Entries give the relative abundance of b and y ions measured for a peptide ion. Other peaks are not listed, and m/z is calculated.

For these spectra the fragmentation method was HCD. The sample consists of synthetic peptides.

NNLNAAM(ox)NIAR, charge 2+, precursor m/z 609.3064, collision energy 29
175.119 120 y1
229.093 999 b2
246.156 150 y2
342.177 320 b3
359.240 20 y3
456.220 60 b4
473.283 120 y4
495.263 20 y9++
527.257 70 b5
620.318 220 y5
691.356 420 y6
762.393 420 y7
876.436 829 y8
989.520 250 y9

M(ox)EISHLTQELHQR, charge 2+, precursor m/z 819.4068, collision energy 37
175.119 539 y1
277.085 310 b2
303.178 130 y2
390.169 280 b3
440.236 180 y3
553.320 270 y4
581.310 180 y9++
614.260 100 b5
624.826 140 y10++
681.368 60 y11++
682.363 160 y5
810.422 280 y6
911.469 999 y7
1024.553 649 y8
1161.612 310 y9
1248.644 490 y10
1361.728 90 y11

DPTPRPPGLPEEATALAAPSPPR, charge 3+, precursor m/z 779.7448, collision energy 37
175.119 200 y1
213.087 130 b2
272.172 40 y2
277.158 60 y5++
314.135 190 b3
369.224 210 y3
456.257 70 y4
466.253 30 b9++
514.780 20 b10++
553.309 999 y5
567.289 80 b5
579.301 50 b11++
624.346 559 y6
643.822 120 b12++
679.341 90 b13++
695.383 779 y7
729.865 40 b14++
765.383 40 b15++
808.468 460 y8
818.416 20 b8
879.505 260 y9
931.500 500 b9
980.552 200 y10
1012.550 70 y20++
1051.589 80 y11
1157.595 90 b11
1180.632 60 y12
1286.638 40 b12
1357.675 20 b13

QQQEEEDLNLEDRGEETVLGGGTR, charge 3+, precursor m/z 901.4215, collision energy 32
175.119 130 y1
257.124 360 b2
385.183 80 b3
390.210 50 y4
447.231 250 y5
560.315 240 y6
616.323 599 y12++
659.383 90 y7
673.837 360 y13++
738.358 330 y14++
760.431 180 y8
794.900 340 y15++
851.921 579 y16++
908.463 999 y17++
965.977 719 y18++
1018.516 40 y10
1030.498 859 y19++
1075.538 140 y11
1095.019 799 y20++
1159.541 719 y21++
1223.570 509 y22++
1231.639 50 y12

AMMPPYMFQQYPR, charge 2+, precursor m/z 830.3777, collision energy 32
175.119 40 y1
203.085 200 b2
272.172 80 y2
334.125 10 b3
431.178 10 b4
435.235 50 y3
563.294 50 y4
615.292 230 y9++
663.819 999 y10++
691.352 80 y5
838.421 160 y6
969.461 190 y7
1132.524 130 y8
1229.577 400 y9
1326.630 300 y10
1457.670 20 y11

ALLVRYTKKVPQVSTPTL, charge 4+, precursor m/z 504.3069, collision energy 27
132.102 999 y1
185.128 400 b2
233.150 70 y2
298.213 70 b3
330.202 50 y3
466.626 20 b12+++
499.649 60 b13+++
528.659 70 b14+++
537.345 60 b9++
562.342 460 b15+++
586.879 150 b10++
594.693 70 b16+++
599.364 70 y11++
610.700 60 y16+++
628.375 190 b17+++
635.406 20 b11++
648.394 20 y17+++
699.435 90 b12++
748.969 150 b13++
792.485 140 b14++
817.493 20 b7
843.009 679 b15++
945.588 20 b8
1172.751 20 b10

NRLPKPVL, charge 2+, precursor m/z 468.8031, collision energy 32
132.102 30 y1
231.170 50 y2
271.151 120 b2
305.195 40 b5++
328.223 230 y3
353.722 470 b6++
384.235 240 b3
403.256 330 b7++
456.318 20 y4
481.288 20 b4
553.371 20 y5
609.383 999 b5
805.504 20 b7

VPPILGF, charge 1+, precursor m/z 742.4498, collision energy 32
197.128 350 b2
294.181 200 b3
336.192 70 y3
407.265 230 b4
520.349 260 b5
546.329 160 y5
643.381 999 y6

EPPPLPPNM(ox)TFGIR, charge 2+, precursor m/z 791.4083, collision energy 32
175.119 62 y1
227.103 134 b2
324.155 62 b3
345.224 41 y3
476.239 72 y8++
492.293 31 y4
524.766 752 y9++
534.292 31 b5
593.341 31 y5
629.834 10 y11++
678.361 679 y12++
726.887 93 y13++
740.376 10 y6
854.419 10 y7
951.472 144 y8
1048.524 999 y9
1161.609 62 y10
1258.661 247 y11
1355.714 237 y12

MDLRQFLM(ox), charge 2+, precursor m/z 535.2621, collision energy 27
166.053 999 y1
247.075 160 b2
279.137 280 y2
360.159 20 b3
396.197 70 b6++
412.228 20 y6++
426.206 40 y3
452.739 30 b7++
516.260 80 b4
554.264 20 y4
644.318 120 b5
710.365 130 y5
791.387 519 b6
823.449 250 y6
904.471 959 b7
938.476 340 y7

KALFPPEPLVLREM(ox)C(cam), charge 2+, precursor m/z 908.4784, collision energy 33
179.048 125 y1
200.139 75 b2
313.223 162 b3
326.084 12 y2
460.292 637 b4
517.262 100 y8++
557.345 62 b5
611.228 37 y4
630.310 50 y10++
678.836 999 y11++
724.312 62 y5
752.370 12 y12++
783.440 37 b7
819.458 12 b14++
823.380 50 y6
936.464 25 y7
1033.517 337 y8
1162.559 50 y9
1259.612 362 y10
1356.665 887 y11
1503.733 75 y12
1616.818 25 y13

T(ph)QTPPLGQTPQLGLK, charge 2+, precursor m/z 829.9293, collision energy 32
147.113 40 y1
260.197 20 y2
310.080 20 b2
317.218 50 y3
411.128 10 b3
430.302 30 y4
576.343 80 y11++
624.869 999 y12++
655.414 110 y6
675.393 20 y13++
756.461 50 y7
884.520 30 y8
941.541 130 y9
1054.625 30 y10
1151.678 170 y11
1248.731 240 y12
1349.779 10 y13